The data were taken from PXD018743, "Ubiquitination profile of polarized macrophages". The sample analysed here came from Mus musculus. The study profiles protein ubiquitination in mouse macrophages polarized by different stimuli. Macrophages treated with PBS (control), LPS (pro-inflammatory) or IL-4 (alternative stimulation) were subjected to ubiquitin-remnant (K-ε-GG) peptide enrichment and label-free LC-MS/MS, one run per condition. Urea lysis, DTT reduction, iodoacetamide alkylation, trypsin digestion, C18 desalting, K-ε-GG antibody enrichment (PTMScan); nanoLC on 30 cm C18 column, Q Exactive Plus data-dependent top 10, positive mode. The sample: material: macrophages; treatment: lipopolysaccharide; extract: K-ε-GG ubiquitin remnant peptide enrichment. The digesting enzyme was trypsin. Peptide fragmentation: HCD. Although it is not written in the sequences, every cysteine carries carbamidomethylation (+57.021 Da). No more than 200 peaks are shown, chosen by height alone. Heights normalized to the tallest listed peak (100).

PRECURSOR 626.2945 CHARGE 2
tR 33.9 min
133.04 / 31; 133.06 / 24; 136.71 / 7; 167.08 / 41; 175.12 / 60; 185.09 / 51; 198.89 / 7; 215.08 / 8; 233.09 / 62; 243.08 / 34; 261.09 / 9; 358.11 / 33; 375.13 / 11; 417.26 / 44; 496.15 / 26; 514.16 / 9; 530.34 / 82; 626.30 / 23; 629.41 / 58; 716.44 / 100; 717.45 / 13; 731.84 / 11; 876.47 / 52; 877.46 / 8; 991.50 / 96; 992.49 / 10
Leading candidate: EMDCSVLK[GG]R
Conf.: near certain
Modified residues: a diglycine remnant of ubiquitin on K8; Formula: C49H86N16O18S2; Calculated monoisotopic mass: 1250.5747 Da; Error: -0.2 ppm; Explained intensity: 78%; Cleavages seen: 7 of 8; Source protein: Dual specificity protein phosphatase 4 (Dusp4, Q8BFV3); Species: Mus musculus; Measured neutral mass: 1250.574 Da; Stretches of unproven order: E1-M2
Identified fragments: 133.04 is immonium C(cam) | 175.12 is y1 | 233.09 is a2 | 243.08 is b2-H2O | 261.09 is b2 | 358.11 is b3-H2O | 417.26 is y2 | 530.34 is y3 | 626.30 is precursor++ | 629.41 is y4 | 716.44 is y5 | 717.45 is y5 isotope | 876.47 is y6 | 991.50 is y7 | 992.49 is y7 isotope